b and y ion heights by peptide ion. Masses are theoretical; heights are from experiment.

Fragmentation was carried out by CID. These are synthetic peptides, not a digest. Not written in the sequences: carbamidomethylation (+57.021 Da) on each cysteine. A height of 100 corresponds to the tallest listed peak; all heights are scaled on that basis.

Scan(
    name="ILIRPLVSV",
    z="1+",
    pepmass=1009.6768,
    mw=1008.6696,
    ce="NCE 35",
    peaks={304.187: (1, "y3"), 340.259: (3, "b3"), 417.271: (1, "y4"), 496.361: (100, "b4"), 514.324: (28, "y5"), 593.413: (1, "b5"), 670.425: (11, "y6"), 706.497: (9, "b6"), 783.509: (12, "y7"), 805.566: (34, "b7"), 892.598: (41, "b8"), 896.593: (4, "y8")}
)

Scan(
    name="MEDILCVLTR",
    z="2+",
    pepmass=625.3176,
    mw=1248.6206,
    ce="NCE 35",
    peaks={175.119: (1, "y1"), 261.090: (18, "b2"), 276.167: (33, "y2"), 376.117: (33, "b3"), 381.221: (1, "y6^2"), 389.251: (26, "y3"), 437.763: (1, "y7^2"), 488.319: (22, "y4"), 489.201: (38, "b4"), 495.276: (2, "y8^2"), 559.797: (3, "y9^2"), 602.285: (40, "b5"), 648.350: (89, "y5"), 761.434: (100, "y6"), 762.316: (48, "b6"), 861.384: (18, "b7"), 874.518: (18, "y7"), 974.469: (35, "b8"), 989.545: (59, "y8"), 1075.516: (7, "b9"), 1118.587: (8, "y9")}
)

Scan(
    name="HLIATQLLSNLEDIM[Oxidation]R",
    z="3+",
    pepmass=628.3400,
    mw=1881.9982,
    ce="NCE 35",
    peaks={175.119: (1, "y1"), 218.123: (1, "y3^2"), 218.139: (1, "b4^2"), 251.150: (4, "b2"), 322.154: (11, "y2"), 332.692: (3, "b6^2"), 340.158: (1, "y5^2"), 364.234: (2, "b3"), 389.235: (35, "b7^2"), 396.700: (4, "y6^2"), 435.238: (13, "y3"), 435.271: (13, "b4"), 445.777: (50, "b8^2"), 453.721: (4, "y7^2"), 489.293: (35, "b9^2"), 497.237: (15, "y8^2"), 536.319: (4, "b5"), 546.314: (11, "b10^2"), 550.265: (47, "y4"), 553.779: (7, "y9^2"), 602.856: (94, "b11^2"), 610.321: (14, "y10^2"), 664.378: (26, "b6"), 667.377: (17, "b12^2"), 674.350: (1, "y11^2"), 679.308: (100, "y5"), 724.874: (7, "y12^2"), 724.891: (7, "b13^2"), 760.393: (1, "y13^2"), 777.462: (47, "b7"), 781.433: (21, "b14^2"), 792.392: (22, "y6"), 816.935: (2, "y14^2"), 854.951: (26, "b15^2"), 873.477: (1, "y15^2"), 890.546: (23, "b8"), 906.435: (19, "y7"), 977.578: (14, "b9"), 993.467: (29, "y8"), 1091.621: (8, "b10"), 1106.551: (3, "y9"), 1204.705: (1, "b11"), 1219.635: (1, "y10"), 1333.747: (1, "b12"), 1448.741: (1, "y12"), 1448.774: (1, "b13"), 1561.858: (1, "b14")}
)

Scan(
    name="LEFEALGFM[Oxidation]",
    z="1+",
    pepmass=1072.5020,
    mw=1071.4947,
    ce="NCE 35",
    peaks={313.122: (2, "y2"), 370.143: (4, "y3"), 390.202: (5, "b3"), 483.227: (26, "y4"), 519.245: (4, "b4"), 554.264: (19, "y5"), 590.282: (20, "b5"), 683.307: (6, "y6"), 703.366: (44, "b6"), 760.388: (36, "b7"), 830.375: (17, "y7"), 907.456: (100, "b8"), 959.418: (1, "y8")}
)

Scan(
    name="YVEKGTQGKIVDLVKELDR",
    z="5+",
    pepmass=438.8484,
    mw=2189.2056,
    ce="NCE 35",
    peaks={175.119: (19, "y1"), 202.119: (1, "y3^2"), 220.794: (1, "y5^3"), 260.642: (1, "b4^2"), 263.139: (58, "b2"), 266.640: (1, "y4^2"), 289.153: (1, "b5^2"), 290.146: (9, "y2"), 291.512: (2, "y7^3"), 330.687: (41, "y5^2"), 331.178: (41, "b9^3"), 339.676: (5, "b6^2"), 362.877: (5, "y9^3"), 368.873: (2, "b10^3"), 380.222: (14, "y6^2"), 400.571: (15, "y10^3"), 401.896: (7, "b11^3"), 403.230: (24, "y3"), 432.217: (2, "b8^2"), 440.238: (1, "b12^3"), 443.270: (3, "y11^3"), 462.277: (30, "y12^3"), 477.933: (4, "b13^3"), 494.277: (51, "y8^2"), 496.264: (16, "b9^2"), 504.963: (17, "y13^3"), 520.277: (21, "b4"), 532.273: (41, "y4"), 538.646: (4, "y14^3"), 552.806: (9, "b10^2"), 553.654: (5, "b15^3"), 557.653: (100, "y15^3"), 577.298: (3, "b5"), 596.668: (1, "b16^3"), 600.351: (57, "y16^3"), 600.353: (57, "y10^2"), 602.340: (6, "b11^2"), 660.367: (34, "y5"), 664.401: (1, "y11^2"), 672.705: (1, "b18^3"), 676.388: (1, "y18^3"), 678.346: (2, "b6"), 692.912: (3, "y12^2"), 716.396: (15, "b13^2"), 759.436: (1, "y6"), 765.930: (11, "b14^2"), 806.404: (2, "b7"), 807.465: (1, "y14^2"), 835.975: (2, "y15^2"), 863.426: (1, "b8"), 872.520: (1, "y7"), 894.499: (1, "b16^2"), 987.547: (1, "y8"), 991.521: (1, "b9"), 1104.605: (1, "b10")}
)

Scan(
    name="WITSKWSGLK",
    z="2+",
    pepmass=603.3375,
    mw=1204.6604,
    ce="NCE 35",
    peaks={260.197: (2, "y2"), 300.171: (11, "b2"), 317.218: (3, "y3"), 401.218: (5, "b3"), 403.232: (1, "y7^2"), 404.250: (4, "y4"), 445.232: (1, "b7^2"), 453.756: (23, "y8^2"), 488.250: (2, "b4"), 510.298: (9, "y9^2"), 530.285: (1, "b9^2"), 590.330: (14, "y5"), 616.345: (1, "b5"), 718.425: (5, "y6"), 802.425: (1, "b6"), 805.457: (14, "y7"), 889.457: (4, "b7"), 906.504: (100, "y8"), 946.478: (1, "b8"), 1019.588: (4, "y9"), 1059.562: (9, "b9")}
)

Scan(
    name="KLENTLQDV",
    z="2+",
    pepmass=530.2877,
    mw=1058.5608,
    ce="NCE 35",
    peaks={233.113: (49, "y2"), 242.186: (5, "b2"), 243.140: (1, "b4^2"), 350.205: (3, "b6^2"), 361.172: (25, "y3"), 371.229: (17, "b3"), 414.235: (8, "b7^2"), 471.748: (66, "b8^2"), 474.256: (11, "y4"), 485.272: (11, "b4"), 575.304: (9, "y5"), 586.320: (13, "b5"), 689.346: (12, "y6"), 699.404: (55, "b6"), 818.389: (4, "y7"), 827.462: (100, "b7"), 931.473: (1, "y8"), 942.489: (27, "b8")}
)

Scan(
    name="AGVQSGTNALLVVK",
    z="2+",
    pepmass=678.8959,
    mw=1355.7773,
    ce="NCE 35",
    peaks={228.134: (19, "b3"), 246.181: (68, "y2"), 345.250: (59, "y3"), 356.193: (25, "b4"), 429.276: (8, "y8^2"), 443.225: (18, "b5"), 458.334: (43, "y4"), 500.246: (18, "b6"), 501.303: (6, "y10^2"), 565.332: (83, "y11^2"), 571.418: (24, "y5"), 601.294: (9, "b7"), 614.867: (61, "y12^2"), 642.455: (31, "y6"), 643.377: (31, "y13^2"), 715.337: (26, "b8"), 756.498: (19, "y7"), 786.374: (14, "b9"), 857.545: (35, "y8"), 899.458: (20, "b10"), 914.567: (83, "y9"), 1001.599: (100, "y10"), 1012.542: (42, "b11"), 1111.611: (96, "b12"), 1129.658: (19, "y11"), 1210.679: (54, "b13"), 1228.726: (3, "y12"), 1285.747: (1, "y13")}
)

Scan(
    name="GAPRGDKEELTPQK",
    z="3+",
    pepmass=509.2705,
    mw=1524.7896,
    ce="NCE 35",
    peaks={147.113: (3, "y1"), 186.616: (1, "y3^2"), 220.124: (1, "b5^2"), 226.119: (13, "b3"), 237.140: (1, "y4^2"), 275.171: (3, "y2"), 277.638: (16, "b6^2"), 293.682: (1, "y5^2"), 372.224: (65, "y3"), 382.220: (5, "b4"), 406.206: (55, "b8^2"), 422.724: (2, "y7^2"), 439.241: (7, "b5"), 470.728: (35, "b9^2"), 473.272: (43, "y4"), 486.772: (19, "y8^2"), 527.270: (17, "b10^2"), 544.285: (1, "y9^2"), 554.268: (53, "b6"), 577.794: (28, "b11^2"), 586.356: (38, "y5"), 626.320: (17, "b12^2"), 650.846: (3, "y11^2"), 682.363: (68, "b7"), 690.349: (100, "b13^2"), 699.373: (65, "y12^2"), 715.398: (48, "y6"), 734.891: (1, "y13^2"), 811.406: (6, "b8"), 844.441: (17, "y7"), 940.448: (2, "b9"), 972.536: (1, "y8"), 1053.532: (3, "b10"), 1087.563: (1, "y9"), 1144.584: (1, "y10"), 1154.580: (5, "b11"), 1251.633: (1, "b12")}
)

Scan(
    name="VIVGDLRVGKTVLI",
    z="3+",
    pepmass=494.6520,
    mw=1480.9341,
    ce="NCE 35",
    peaks={213.160: (7, "b2"), 245.186: (1, "y2"), 287.202: (1, "y5^2"), 312.228: (1, "b3"), 344.254: (1, "y3"), 365.247: (1, "y7^2"), 369.250: (1, "b4"), 377.235: (1, "b7^2"), 443.298: (1, "y8^2"), 445.302: (1, "y4"), 484.277: (2, "b5"), 499.840: (2, "y9^2"), 519.327: (1, "b10^2"), 557.353: (1, "y10^2"), 569.851: (1, "b11^2"), 573.397: (1, "y5"), 585.864: (6, "y11^2"), 597.361: (1, "b6"), 619.385: (1, "b12^2"), 630.419: (1, "y6"), 635.398: (100, "y12^2"), 675.927: (1, "b13^2"), 691.940: (4, "y13^2"), 729.487: (1, "y7"), 753.462: (1, "b7"), 852.530: (1, "b8"), 885.588: (1, "y8"), 909.552: (1, "b9"), 998.672: (1, "y9"), 1138.694: (1, "b11")}
)

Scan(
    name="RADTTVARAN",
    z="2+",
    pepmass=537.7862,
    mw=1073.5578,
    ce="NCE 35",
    peaks={204.098: (4, "y2"), 228.146: (10, "b2"), 316.180: (2, "y6^2"), 343.172: (100, "b3"), 358.190: (2, "b7^2"), 360.199: (1, "y3"), 424.217: (10, "y8^2"), 431.236: (5, "y4"), 436.241: (69, "b8^2"), 444.220: (6, "b4"), 471.759: (46, "b9^2"), 545.268: (4, "b5"), 631.352: (5, "y6"), 644.336: (20, "b6"), 715.373: (51, "b7"), 732.400: (100, "y7"), 847.427: (12, "y8"), 871.474: (3, "b8"), 918.464: (8, "y9"), 942.512: (5, "b9")}
)

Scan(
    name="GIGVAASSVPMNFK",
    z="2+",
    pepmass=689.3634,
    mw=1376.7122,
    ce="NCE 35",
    peaks={228.134: (2, "b3"), 294.181: (4, "y2"), 327.203: (6, "b4"), 398.240: (6, "b5"), 408.224: (5, "y3"), 455.229: (1, "y8^2"), 469.277: (10, "b6"), 490.747: (1, "y9^2"), 539.265: (4, "y4"), 556.309: (6, "b7"), 575.800: (2, "y11^2"), 604.311: (8, "y12^2"), 636.317: (100, "y5"), 643.341: (9, "b8"), 735.386: (20, "y6"), 742.409: (26, "b9"), 822.418: (19, "y7"), 839.462: (1, "b10"), 909.450: (29, "y8"), 970.503: (2, "b11"), 980.487: (22, "y9"), 1051.524: (34, "y10"), 1084.546: (3, "b12"), 1150.593: (2, "y11"), 1207.614: (1, "y12"), 1231.614: (3, "b13")}
)

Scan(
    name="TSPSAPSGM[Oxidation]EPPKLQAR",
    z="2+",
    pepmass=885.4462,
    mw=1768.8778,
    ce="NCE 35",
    peaks={286.140: (1, "b3"), 373.172: (2, "b4"), 374.215: (4, "y3"), 444.209: (4, "b5"), 487.299: (5, "y4"), 541.262: (3, "b6"), 543.292: (1, "y9^2"), 571.803: (1, "y10^2"), 615.319: (3, "y11^2"), 615.394: (3, "y5"), 628.294: (2, "b7"), 642.300: (2, "b13^2"), 663.845: (46, "y12^2"), 685.315: (1, "b8"), 698.842: (1, "b14^2"), 699.364: (15, "y13^2"), 712.446: (4, "y6"), 742.880: (2, "y14^2"), 762.872: (1, "b15^2"), 791.406: (100, "y15^2"), 798.390: (4, "b16^2"), 809.499: (45, "y7"), 832.351: (41, "b9"), 834.922: (10, "y16^2"), 938.542: (7, "y8"), 961.393: (9, "b10"), 1058.446: (1, "b11"), 1085.577: (1, "y9"), 1142.599: (4, "y10"), 1155.499: (1, "b12"), 1229.631: (6, "y11"), 1283.594: (2, "b13"), 1326.683: (41, "y12"), 1396.678: (3, "b14"), 1397.721: (3, "y13"), 1484.753: (3, "y14"), 1524.736: (2, "b15"), 1581.805: (1, "y15"), 1595.773: (3, "b16"), 1668.837: (1, "y16")}
)